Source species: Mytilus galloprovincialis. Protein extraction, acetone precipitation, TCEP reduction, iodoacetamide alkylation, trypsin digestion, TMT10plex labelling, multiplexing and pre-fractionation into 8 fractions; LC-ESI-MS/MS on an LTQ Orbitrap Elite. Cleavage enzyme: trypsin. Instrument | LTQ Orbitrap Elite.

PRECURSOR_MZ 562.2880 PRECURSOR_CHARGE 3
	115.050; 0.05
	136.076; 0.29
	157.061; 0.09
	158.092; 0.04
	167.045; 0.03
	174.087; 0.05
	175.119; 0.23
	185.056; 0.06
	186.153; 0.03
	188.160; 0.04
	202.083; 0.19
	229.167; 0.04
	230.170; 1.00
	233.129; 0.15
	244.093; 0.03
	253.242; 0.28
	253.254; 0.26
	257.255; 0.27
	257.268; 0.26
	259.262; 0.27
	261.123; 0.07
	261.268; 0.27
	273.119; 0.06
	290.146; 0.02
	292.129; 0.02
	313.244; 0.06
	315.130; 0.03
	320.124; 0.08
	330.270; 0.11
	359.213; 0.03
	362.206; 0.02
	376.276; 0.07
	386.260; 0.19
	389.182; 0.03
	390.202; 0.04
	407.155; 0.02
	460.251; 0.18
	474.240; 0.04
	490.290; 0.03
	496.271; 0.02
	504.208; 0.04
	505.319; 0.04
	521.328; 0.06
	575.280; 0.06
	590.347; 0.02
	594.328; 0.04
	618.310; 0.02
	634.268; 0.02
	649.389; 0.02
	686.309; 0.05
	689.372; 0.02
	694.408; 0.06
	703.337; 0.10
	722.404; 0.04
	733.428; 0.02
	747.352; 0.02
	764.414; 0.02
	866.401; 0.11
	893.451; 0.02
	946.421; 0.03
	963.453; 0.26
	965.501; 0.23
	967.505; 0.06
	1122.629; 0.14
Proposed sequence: SNYK(+229.16)PYQDAVDR - 99%
Modifications: a TMT 6/10/11-plex tag on K4; Formula: C71[13C]4H114N19[15N]O24; Calculated monoisotopic mass: 1683.8419 Da; Mass error: +0.1 ppm; Matched intensity: 49%; Neutral mass: 1683.842 Da; Stretches of unproven order: S1-N2, Y3-K4, A9-V10
Peak identities: 136.076 immonium Y, 158.092 y1-NH3, 174.087 a2, 175.119 y1, 185.056 b2-NH3, 202.083 b2, 230.170 tag ion, 273.119 y2-NH3, 290.146 y2, 315.130 internal QDA, 389.182 internal PYQ, 407.155 internal YQD, 460.251 y4, 504.208 internal PYQD, 575.280 y5, 686.309 y6-NH3, 694.408 a4, 703.337 y6, 722.404 b4, 866.401 y7, 946.421 y8-NH3, 963.453 y8, 965.501 b6-NH3